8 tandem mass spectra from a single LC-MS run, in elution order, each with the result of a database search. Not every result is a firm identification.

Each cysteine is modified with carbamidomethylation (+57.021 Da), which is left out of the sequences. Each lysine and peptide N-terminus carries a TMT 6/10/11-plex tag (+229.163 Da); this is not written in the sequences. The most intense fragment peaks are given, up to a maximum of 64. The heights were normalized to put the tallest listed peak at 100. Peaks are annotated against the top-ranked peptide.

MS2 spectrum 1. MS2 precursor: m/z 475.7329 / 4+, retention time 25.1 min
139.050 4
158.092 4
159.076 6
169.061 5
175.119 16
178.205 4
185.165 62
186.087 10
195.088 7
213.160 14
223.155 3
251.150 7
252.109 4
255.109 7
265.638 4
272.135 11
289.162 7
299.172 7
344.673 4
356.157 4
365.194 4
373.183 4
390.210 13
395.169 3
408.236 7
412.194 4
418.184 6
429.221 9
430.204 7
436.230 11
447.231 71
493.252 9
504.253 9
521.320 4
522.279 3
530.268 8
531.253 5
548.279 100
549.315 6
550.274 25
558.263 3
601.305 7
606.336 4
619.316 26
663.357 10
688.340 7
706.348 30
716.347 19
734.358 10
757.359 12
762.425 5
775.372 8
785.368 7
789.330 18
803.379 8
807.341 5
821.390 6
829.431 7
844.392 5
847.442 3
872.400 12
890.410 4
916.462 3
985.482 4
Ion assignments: none made
Putative peptide: unassigned

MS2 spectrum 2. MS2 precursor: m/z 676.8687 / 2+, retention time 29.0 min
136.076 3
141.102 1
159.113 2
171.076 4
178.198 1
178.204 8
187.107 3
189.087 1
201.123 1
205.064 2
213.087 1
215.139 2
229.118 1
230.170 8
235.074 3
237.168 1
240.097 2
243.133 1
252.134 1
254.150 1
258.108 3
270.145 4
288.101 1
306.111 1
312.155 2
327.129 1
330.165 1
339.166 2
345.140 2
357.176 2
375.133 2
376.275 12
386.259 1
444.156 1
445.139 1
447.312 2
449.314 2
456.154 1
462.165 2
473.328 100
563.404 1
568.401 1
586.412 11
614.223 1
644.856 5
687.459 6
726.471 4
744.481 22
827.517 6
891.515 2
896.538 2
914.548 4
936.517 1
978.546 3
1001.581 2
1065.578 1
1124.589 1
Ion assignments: none made
Putative peptide: no reliable match

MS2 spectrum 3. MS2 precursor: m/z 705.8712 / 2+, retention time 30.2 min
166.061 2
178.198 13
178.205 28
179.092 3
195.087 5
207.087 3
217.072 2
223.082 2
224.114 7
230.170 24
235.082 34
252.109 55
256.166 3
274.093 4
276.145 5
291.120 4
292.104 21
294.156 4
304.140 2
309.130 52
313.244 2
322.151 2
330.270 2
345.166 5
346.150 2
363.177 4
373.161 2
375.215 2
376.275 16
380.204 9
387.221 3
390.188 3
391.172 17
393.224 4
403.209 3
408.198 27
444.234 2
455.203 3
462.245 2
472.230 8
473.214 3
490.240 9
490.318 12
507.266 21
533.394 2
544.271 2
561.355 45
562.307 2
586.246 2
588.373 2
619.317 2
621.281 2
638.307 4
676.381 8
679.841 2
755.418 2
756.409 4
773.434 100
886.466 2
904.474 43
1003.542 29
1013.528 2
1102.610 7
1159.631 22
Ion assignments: none made
Putative peptide: none found

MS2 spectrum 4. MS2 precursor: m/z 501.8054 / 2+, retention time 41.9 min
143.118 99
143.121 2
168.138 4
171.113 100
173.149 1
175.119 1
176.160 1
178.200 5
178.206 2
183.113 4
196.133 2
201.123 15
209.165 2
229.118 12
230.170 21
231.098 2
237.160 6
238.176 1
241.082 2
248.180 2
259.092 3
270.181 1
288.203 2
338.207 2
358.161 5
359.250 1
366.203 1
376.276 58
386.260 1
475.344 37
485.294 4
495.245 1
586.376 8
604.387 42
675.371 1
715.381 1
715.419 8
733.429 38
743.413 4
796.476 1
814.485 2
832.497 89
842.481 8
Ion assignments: none made
Putative peptide: not identified

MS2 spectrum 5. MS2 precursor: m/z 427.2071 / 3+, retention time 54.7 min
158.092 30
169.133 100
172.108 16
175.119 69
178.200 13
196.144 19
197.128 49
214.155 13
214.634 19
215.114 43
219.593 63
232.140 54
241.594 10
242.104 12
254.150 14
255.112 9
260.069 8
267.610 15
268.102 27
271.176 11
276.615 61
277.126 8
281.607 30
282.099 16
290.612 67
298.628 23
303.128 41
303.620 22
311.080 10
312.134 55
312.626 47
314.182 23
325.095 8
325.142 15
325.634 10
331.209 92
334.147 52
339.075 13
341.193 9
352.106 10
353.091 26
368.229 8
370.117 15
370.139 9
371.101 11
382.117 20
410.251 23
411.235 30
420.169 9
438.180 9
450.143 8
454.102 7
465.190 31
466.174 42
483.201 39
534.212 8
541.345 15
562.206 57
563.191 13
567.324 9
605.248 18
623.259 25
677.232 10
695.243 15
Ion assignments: none made
Putative peptide: unknown

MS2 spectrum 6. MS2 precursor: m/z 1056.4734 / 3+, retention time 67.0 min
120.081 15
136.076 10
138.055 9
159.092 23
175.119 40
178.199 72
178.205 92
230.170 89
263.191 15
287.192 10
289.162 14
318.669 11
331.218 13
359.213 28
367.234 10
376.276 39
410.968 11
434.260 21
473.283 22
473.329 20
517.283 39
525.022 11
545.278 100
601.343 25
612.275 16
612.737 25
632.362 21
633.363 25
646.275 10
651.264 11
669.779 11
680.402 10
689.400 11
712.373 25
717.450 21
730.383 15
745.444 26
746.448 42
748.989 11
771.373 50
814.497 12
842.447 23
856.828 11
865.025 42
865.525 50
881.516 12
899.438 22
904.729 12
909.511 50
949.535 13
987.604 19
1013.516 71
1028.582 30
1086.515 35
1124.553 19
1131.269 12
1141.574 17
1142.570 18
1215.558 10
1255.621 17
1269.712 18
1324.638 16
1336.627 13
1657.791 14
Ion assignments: none made
Putative peptide: unassigned

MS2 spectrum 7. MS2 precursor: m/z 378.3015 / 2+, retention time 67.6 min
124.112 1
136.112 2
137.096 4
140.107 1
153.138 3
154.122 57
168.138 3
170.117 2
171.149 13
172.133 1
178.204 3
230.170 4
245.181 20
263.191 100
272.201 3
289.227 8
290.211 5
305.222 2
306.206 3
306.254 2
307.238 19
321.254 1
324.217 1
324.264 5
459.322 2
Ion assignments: none made
Putative peptide: unidentified

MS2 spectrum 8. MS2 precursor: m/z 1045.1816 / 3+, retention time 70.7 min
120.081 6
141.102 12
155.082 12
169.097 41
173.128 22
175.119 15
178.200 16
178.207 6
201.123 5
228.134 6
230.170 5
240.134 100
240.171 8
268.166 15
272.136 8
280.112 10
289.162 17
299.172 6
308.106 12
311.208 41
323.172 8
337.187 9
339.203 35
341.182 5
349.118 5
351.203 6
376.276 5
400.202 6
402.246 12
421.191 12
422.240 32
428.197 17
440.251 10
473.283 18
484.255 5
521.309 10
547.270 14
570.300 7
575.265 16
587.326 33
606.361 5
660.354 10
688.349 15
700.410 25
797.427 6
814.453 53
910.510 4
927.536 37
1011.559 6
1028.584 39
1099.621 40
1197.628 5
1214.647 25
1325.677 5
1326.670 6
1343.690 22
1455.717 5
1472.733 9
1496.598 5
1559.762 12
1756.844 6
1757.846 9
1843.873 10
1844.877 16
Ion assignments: none made
Putative peptide: none found

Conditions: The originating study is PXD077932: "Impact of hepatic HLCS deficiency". Sample source (organism): Mus musculus. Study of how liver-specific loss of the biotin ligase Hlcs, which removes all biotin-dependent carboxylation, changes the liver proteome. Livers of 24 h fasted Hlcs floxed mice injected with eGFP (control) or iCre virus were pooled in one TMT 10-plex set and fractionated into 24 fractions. Recorded for this sample: run type: fraction series; material: liver; genotype: Hlcs floxed; time: 24 h fasted; tmt mix: eGFP-injected control and iCre-injected Hlcs liver knockout; fraction: 24. Protein digestion was performed with trypsin. Instrument: Orbitrap Fusion Lumos (fragmentation by HCD).